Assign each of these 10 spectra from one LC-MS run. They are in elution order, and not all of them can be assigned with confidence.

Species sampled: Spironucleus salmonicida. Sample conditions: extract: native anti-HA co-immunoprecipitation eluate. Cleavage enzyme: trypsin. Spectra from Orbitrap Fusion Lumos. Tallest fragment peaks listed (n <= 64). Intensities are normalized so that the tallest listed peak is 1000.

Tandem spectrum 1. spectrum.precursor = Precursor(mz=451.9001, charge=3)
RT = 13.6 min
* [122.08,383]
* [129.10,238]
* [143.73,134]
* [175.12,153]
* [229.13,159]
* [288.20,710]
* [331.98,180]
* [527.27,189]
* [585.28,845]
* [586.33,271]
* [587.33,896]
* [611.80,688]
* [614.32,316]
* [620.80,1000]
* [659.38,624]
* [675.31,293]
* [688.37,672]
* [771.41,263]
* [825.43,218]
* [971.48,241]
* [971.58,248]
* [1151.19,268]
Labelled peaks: 175.12 [y1], 229.13 [y2-NH3], 585.28 [y12++], 587.33 [y7], 611.80 [y13-H2O++], 620.80 [y13++], 688.37 [y8], 825.43 [y9]
Top hit: IADQTHTAAGAAAR (probable)
Molecular formula: C55H92N20O20
Precursor error: -0.9 ppm
Backbone bonds with an ion: 6 of 13

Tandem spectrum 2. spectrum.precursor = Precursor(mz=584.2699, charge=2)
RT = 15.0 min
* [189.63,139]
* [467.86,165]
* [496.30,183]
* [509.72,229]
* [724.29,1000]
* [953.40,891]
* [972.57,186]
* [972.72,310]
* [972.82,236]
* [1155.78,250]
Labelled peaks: 724.29 [y6], 953.40 [y8]
Top hit: ITTQTDDSMR (possible)

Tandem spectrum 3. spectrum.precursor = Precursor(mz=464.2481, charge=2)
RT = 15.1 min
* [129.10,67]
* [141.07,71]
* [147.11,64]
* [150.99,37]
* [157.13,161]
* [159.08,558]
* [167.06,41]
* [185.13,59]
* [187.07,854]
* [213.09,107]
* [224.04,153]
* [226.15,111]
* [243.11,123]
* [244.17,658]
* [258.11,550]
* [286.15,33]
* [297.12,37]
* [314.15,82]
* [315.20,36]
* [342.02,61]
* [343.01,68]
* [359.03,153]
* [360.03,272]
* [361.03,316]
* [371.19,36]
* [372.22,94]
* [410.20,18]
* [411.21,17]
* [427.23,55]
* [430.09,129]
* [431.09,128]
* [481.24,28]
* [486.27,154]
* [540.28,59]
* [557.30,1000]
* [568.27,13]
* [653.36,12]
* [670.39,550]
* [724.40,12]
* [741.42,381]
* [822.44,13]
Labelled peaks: 129.10 [y1-H2O], 147.11 [y1], 157.13 [int(AI-CO)], 159.08 [a2], 185.13 [int(AI)], 187.07 [b2], 226.15 [y2-H2O], 243.11 [int(ANG)], 244.17 [y2], 258.11 [b3], 314.15 [int(ANGA)], 315.20 [y3], 371.19 [b4], 372.22 [y4], 486.27 [y5], 540.28 [y6-NH3], 557.30 [y6], 653.36 [y7-NH3], 670.39 [y7], 724.40 [y8-NH3], 741.42 [y8]
Top hit: DAAIANGAPK (confident)
Molecular formula: C39H66N12O14
Precursor error: -0.5 ppm
Backbone bonds with an ion: 8 of 9

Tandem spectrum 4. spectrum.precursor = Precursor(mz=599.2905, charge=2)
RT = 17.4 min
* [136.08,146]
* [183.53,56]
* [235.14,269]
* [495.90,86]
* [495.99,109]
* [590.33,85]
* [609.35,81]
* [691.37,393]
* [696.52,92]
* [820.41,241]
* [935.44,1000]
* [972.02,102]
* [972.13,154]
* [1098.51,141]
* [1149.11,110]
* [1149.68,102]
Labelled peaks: 136.08 [immonium Y], 235.14 [a2], 590.33 [y5], 691.37 [y6], 820.41 [y7], 935.44 [y8], 1098.51 [y9]
Top hit: VYDETSLQSR (confident)
Molecular formula: C50H80N14O20
Precursor error: -0.7 ppm
Backbone bonds with an ion: 5 of 9

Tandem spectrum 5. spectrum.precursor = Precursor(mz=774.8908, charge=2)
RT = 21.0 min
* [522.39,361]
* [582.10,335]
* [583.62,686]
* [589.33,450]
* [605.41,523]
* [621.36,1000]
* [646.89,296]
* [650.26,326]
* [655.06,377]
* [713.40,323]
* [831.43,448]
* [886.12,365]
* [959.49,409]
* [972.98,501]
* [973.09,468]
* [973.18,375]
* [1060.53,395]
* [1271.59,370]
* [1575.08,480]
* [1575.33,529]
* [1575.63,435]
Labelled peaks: 589.33 [y5], 831.43 [y7], 959.49 [y8], 1060.53 [y9], 1271.59 [y11-NH3]
Top hit: LFNNTQNQETLAR (probable)
Molecular formula: C65H105N21O23
Precursor error: -1.4 ppm
Backbone bonds with an ion: 4 of 12

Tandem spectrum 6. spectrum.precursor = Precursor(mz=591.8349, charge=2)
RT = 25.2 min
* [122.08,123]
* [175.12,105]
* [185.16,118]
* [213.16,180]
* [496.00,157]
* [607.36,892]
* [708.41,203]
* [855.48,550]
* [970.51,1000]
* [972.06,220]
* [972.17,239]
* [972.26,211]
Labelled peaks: 175.12 [y1], 185.16 [a2], 213.16 [b2], 607.36 [y5], 708.41 [y6], 855.48 [y7], 970.51 [y8]
Top hit: VLDFTPHVVR (confident)
Molecular formula: C55H87N15O14
Precursor error: -0.4 ppm
Backbone bonds with an ion: 5 of 9

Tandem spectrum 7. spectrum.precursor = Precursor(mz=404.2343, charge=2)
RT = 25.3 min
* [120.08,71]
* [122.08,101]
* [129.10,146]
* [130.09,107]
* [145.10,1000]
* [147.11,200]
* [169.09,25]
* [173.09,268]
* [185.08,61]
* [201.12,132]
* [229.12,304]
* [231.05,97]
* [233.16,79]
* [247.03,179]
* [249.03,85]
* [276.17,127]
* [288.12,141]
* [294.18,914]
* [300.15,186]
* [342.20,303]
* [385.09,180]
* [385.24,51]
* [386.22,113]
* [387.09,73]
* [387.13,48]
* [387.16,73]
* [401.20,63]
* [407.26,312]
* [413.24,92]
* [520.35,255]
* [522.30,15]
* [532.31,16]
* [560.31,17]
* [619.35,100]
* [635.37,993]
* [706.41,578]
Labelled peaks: 120.08 [immonium F], 129.10 [y1-H2O], 130.09 [y1-NH3], 145.10 [a2], 147.11 [y1], 173.09 [b2], 201.12 [int(DL-CO)], 229.12 [int(DL)], 276.17 [y2-H2O], 288.12 [b3], 294.18 [y2], 300.15 [int(ADL)], 342.20 [int(DLI)], 401.20 [b4], 407.26 [y3], 413.24 [int(ADLI)], 520.35 [y4], 635.37 [y5], 706.41 [y6]
Top hit: TADLIFK (confident)
Molecular formula: C38H62N8O11
Precursor error: +0.3 ppm
Backbone bonds with an ion: 6 of 6

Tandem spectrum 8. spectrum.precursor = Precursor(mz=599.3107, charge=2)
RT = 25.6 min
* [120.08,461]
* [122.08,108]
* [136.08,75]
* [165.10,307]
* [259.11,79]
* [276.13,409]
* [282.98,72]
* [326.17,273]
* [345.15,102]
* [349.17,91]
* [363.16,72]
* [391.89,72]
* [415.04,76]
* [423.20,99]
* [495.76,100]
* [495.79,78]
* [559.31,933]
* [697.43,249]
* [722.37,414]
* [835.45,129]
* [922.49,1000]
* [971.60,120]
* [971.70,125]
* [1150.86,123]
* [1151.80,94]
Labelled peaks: 120.08 [immonium F], 136.08 [immonium Y], 259.11 [b2-NH3], 276.13 [b2], 326.17 [int(PID)], 345.15 [b3-H2O], 349.17 [y3], 363.16 [b3], 559.31 [y5], 722.37 [y6], 835.45 [y7], 922.49 [y8]
Top hit: FQSLYPIDSK (confident)
Molecular formula: C56H84N12O17
Precursor error: -0.7 ppm
Backbone bonds with an ion: 5 of 9

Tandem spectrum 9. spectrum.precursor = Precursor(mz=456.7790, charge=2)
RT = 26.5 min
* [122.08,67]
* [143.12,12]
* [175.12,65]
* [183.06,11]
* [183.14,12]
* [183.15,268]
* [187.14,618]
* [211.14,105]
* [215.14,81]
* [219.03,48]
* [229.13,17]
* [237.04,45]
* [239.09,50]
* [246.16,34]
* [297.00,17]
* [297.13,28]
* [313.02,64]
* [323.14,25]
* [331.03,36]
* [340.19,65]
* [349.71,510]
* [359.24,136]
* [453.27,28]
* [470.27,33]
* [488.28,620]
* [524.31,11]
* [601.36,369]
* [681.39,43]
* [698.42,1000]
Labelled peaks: 175.12 [y1], 183.15 [int(LP-CO)], 187.14 [a2], 211.14 [int(LP)], 215.14 [b2], 229.13 [y2-NH3], 246.16 [y2], 340.19 [int(PIE)], 349.71 [y6++], 359.24 [y3], 453.27 [int(LPIE)], 470.27 [y4-H2O], 488.28 [y4], 524.31 [int(PIELA)], 601.36 [y5], 681.39 [y6-NH3], 698.42 [y6]
Top hit: TLPIELAR (confident)
Molecular formula: C41H73N11O12
Precursor error: -0.6 ppm
Backbone bonds with an ion: 6 of 7

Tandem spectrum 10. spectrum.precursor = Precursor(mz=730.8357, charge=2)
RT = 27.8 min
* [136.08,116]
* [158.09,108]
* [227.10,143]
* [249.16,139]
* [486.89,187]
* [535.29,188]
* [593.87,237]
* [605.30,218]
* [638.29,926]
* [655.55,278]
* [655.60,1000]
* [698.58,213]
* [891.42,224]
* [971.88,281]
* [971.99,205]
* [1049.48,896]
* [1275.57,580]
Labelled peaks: 136.08 [immonium Y], 158.09 [a2], 227.10 [int(PE)], 638.29 [y10++], 891.42 [y6], 1049.48 [y8], 1275.57 [y10]
Top hit: NAPEGTFFYMQR (probable)
Molecular formula: C66H93N17O19S
Precursor error: +1.0 ppm
Backbone bonds with an ion: 3 of 11